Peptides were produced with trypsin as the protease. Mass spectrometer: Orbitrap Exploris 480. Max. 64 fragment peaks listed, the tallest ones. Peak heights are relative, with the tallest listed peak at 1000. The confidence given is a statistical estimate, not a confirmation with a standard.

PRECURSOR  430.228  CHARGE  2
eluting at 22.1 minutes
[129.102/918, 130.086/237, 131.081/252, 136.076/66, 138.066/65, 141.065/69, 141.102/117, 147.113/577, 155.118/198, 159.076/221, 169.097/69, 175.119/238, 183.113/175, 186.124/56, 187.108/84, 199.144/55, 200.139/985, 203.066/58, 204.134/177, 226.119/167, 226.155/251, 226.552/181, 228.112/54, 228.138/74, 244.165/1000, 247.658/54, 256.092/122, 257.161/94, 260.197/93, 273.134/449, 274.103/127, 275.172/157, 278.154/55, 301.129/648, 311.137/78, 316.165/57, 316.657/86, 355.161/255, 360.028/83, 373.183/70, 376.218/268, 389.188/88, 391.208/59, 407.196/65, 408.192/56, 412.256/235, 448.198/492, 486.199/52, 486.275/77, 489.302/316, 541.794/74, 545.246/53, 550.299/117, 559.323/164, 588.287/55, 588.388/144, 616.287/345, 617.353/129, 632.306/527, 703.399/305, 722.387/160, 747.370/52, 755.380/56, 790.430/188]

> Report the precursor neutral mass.
Take the m/z, subtract 1.00728, multiply what remains by 2, and you get 858.441 Da.

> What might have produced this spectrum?
HYFPAPK, almost certain

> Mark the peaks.
244.17 y2+, 129.10 y1-H2O+, 301.13 b2+, 147.11 y1+, 448.20 b3+, 616.29 b5+, 226.16 y2-H2O+, 130.09 y1-NH3+, 412.26 y4+, 559.32 y5+, 722.39 y6+, 136.08 Y immonium, 316.17 int. FPA, 408.19 int. YFP, 545.25 b4+

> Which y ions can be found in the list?
y1, y2, y4, y5 and y6.

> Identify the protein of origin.
CRISPR-associated protein, Cmr3 family (Ferpe_1535, H9UDL0), residues 98 to 104.

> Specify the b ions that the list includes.
b2, b3, b4 and b5.

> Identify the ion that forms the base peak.
The peak at m/z 244.165 belongs to y2+, i.e. the last 2 residues (PK), charge 1+.